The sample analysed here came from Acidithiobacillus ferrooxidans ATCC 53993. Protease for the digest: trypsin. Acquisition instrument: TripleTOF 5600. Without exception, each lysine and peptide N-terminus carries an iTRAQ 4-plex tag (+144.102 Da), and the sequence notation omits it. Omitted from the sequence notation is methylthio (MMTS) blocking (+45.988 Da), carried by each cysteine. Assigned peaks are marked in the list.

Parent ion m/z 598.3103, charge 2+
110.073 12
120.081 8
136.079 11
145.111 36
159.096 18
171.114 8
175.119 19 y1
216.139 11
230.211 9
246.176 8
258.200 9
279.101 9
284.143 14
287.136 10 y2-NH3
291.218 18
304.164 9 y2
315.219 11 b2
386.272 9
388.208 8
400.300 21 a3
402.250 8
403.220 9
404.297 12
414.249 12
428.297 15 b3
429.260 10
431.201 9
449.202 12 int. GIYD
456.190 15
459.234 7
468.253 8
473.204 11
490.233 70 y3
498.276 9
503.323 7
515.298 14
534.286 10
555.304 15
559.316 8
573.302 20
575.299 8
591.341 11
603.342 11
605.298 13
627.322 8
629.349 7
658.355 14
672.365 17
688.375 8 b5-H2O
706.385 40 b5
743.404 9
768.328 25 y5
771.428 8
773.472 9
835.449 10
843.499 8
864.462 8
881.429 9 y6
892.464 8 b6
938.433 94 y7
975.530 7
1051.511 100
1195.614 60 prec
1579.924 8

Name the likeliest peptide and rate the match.
IGIYDWER (99%)

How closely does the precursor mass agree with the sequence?
m/z (calc) = 598.3150; error = -7.9 ppm.